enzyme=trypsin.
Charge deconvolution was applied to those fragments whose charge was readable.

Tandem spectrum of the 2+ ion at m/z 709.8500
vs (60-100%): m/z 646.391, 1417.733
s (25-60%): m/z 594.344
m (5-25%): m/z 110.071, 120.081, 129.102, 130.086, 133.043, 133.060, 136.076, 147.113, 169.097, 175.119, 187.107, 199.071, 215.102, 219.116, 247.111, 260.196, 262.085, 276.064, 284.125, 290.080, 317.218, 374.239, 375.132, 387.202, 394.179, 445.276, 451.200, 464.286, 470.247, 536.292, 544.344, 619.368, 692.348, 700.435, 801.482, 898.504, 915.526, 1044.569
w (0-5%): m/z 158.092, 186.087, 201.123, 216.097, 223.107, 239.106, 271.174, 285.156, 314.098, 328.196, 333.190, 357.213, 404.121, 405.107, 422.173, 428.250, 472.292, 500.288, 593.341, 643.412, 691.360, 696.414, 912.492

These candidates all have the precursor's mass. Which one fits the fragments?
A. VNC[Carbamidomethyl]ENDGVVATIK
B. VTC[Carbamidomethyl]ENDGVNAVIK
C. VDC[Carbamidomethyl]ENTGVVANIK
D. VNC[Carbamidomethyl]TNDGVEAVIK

C = VDC[Carbamidomethyl]ENTGVVANIK. Matched b and y ion counts: 2 for A, 6 for B, 12 for C and 2 for D.

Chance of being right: 0.99
Fragment matches: 129.102: y1-H2O; 130.086: y1-NH3; 133.043: imm C(cam); 147.113: y1; 187.107: a2; 215.102: b2; 260.196: y2; 285.156: int VAN; 357.213: y3-NH3; 374.239: y3; 375.132: b3; 404.121: int C[Carbamidomethyl]EN; 405.107: int DC[Carbamidomethyl]E; 428.250: y4-NH3; 445.276: y4; 544.344: y5; 643.412: y6; 700.435: y7; 801.482: y8; 898.504: y9-NH3; 915.526: y9; 1044.569: y10